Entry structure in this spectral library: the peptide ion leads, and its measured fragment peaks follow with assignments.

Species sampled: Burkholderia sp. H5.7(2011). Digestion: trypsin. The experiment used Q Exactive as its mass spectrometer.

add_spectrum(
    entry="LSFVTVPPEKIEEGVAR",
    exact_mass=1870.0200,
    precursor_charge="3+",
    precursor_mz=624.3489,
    data={
    129.102: 100,
    130.086: 28,
    136.077: 19,
    143.118: 10,
    147.113: 26,
    169.134: (11, "int VP-CO"),
    173.128: (130, "a(2)+"),
    175.120: (49, "y(1)+"),
    183.113: (32, "b(2)-H2O+"),
    187.108: 25,
    197.128: (11, "int VP"),
    201.123: (111, "b(2)+"),
    207.113: (30, "int SF-CO"),
    217.082: 10,
    219.149: (79, "int FV-CO"),
    227.102: (11, "int PE"),
    235.107: (37, "int SF"),
    240.135: 12,
    247.144: (34, "int FV"),
    282.180: 24,
    303.662: 25,
    306.158: 19,
    324.157: (11, "int PPE"),
    330.181: (156, "b(3)-H2O+"),
    334.176: (24, "int SFV"),
    348.190: (78, "b(3)+"),
    399.200: 11,
    402.245: (44, "y(4)+"),
    417.212: 58,
    419.265: 22,
    429.249: (29, "b(4)-H2O+"),
    451.259: (12, "y(8)++"),
    452.251: (31, "int PPEK"),
    512.285: 22,
    516.281: 30,
    530.296: (20, "b(5)-H2O+"),
    531.291: (36, "y(5)+"),
    564.307: (130, "y(10)++"),
    603.824: (24, "y(11)-H2O++"),
    604.324: (24, "y(11)-NH3++"),
    610.012: 21,
    612.832: (999, "y(11)++"),
    619.007: 11,
    660.330: (48, "y(6)+"),
    662.363: (28, "y(12)++"),
    662.867: (30, "y(12)++ isotope"),
    712.888: (35, "y(13)++"),
    762.422: (48, "y(14)++"),
    773.415: (52, "y(7)+"),
    836.449: 23,
    850.468: 12,
    850.976: 22,
    863.463: 10,
    901.512: (39, "y(8)+"),
    1030.543: (28, "y(9)+"),
    1127.608: (93, "y(10)+"),
    1224.656: (178, "y(11)+"),
    1226.650: 34
}
)
Confidence: 99%